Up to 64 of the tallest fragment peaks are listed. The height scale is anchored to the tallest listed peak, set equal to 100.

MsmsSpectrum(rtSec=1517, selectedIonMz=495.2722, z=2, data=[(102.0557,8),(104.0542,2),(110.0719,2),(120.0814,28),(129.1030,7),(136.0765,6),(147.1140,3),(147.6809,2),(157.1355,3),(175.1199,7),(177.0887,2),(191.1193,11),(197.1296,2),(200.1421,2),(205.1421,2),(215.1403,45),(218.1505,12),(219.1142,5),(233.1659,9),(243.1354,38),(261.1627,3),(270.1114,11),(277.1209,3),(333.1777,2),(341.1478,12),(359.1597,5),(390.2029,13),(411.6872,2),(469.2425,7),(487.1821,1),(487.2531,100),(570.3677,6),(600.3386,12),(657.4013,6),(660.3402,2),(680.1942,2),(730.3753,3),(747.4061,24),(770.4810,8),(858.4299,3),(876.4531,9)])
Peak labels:
147.11	y1 +K
218.15	y2 +A
333.18	y3 +D
487.25	y5 +PG
747.41	y7 +FI
876.45	y8 +E
243.14	b2 +LE
390.20	b3 +F
600.34	b5 +IP
129.10	y1-18
200.14	y2-18
469.24	y5-18
730.38	y7-17
858.43	y8-18
215.14	a2
233.17	internal-FI-28
261.16	internal-FI
270.11	internal-PGD
277.12	internal-EF
341.15	internal-PGDA
102.06	immonium E
120.08	immonium F
Call: LEFIPGDAK [99%]
Modifications: none; Explained intensity: 83%; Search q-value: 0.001; Measured neutral mass: 988.530 Da; Cleavage: one end was not made by the enzyme; Order taken from the database: none

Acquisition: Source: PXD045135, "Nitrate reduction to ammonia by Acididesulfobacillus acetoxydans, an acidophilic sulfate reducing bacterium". Sample: Acididesulfobacillus acetoxydans. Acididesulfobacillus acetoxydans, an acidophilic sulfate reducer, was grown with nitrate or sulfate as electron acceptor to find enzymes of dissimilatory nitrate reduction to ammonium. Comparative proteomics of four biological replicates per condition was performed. Experimental condition: strain: DSM 29876; material: cells; medium: anoxic basal medium with glycerol and yeast extract; time: mid-exponential phase; treatment: nitrate as electron acceptor (20 mM nitrate). Digestion enzyme: trypsin. Fragmentation was carried out by HCD, with Orbitrap Exploris 480 as the instrument.